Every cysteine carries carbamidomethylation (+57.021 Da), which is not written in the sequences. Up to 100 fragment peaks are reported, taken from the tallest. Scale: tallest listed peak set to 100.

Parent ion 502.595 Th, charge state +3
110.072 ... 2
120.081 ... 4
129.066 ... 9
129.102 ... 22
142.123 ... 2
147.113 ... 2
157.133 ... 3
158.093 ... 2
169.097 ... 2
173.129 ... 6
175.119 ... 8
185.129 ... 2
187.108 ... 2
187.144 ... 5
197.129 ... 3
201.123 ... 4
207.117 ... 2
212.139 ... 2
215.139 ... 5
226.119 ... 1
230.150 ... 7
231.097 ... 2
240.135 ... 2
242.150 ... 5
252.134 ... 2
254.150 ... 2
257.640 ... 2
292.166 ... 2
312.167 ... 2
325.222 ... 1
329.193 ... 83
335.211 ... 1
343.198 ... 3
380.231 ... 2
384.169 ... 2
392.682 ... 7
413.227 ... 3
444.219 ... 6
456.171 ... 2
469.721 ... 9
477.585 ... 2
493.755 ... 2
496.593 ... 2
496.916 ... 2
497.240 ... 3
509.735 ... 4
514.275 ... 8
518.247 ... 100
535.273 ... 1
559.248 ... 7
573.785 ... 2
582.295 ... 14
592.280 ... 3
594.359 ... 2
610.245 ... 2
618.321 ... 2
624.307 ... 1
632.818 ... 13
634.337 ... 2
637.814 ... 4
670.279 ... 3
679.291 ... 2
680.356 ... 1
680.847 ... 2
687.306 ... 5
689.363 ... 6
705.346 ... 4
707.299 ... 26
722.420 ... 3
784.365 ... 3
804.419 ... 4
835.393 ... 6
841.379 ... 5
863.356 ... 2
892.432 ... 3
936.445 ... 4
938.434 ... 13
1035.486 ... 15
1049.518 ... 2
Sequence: GALTKPPGPQDDPGR
Conf.: 99%
Alternative assignments: none found
Intensity explained: 73%; Cleavages seen: 12 of 14; Neutral mass: 1504.763 Da
Fragment matches:
518.25	y10²⁺
329.19	y3
1035.49	y10
582.30	y11²⁺
632.82	y12²⁺
938.43	y9
129.07	b2
469.72	y9²⁺
175.12	y1
392.68	y7²⁺
559.25	y5
230.15	internal TK
444.22	y4
689.36	y13²⁺
187.14	internal LT-CO
215.14	internal LT
841.38	y8
242.15	b3
687.31	y6
509.74	y10-NH3²⁺
784.37	y7
157.13	internal AL-CO
343.20	b4
197.13	internal LT-H2O
722.42	b8
670.28	y6-NH3
212.14	internal TK-H2O
312.17	y3-NH3
573.79	y11-NH3²⁺
496.59	prec-H2O³⁺
185.13	internal AL
158.09	y1-NH3
384.17	y7-NH3²⁺
496.92	prec-NH3³⁺
456.17	internal PQDD
610.25	internal PGPQDD
680.85	y13-NH3²⁺
380.23	internal KPPG
252.13	internal PPG
624.31	y12-NH3²⁺
680.36	y13-H2O²⁺
226.12	internal PQ

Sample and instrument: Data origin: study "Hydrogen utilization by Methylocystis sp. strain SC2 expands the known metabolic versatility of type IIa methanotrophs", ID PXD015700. Sample source (organism): Methylocystis hydrogenophila. The proteins underwent trypsin digestion. MS/MS acquired on Q Exactive.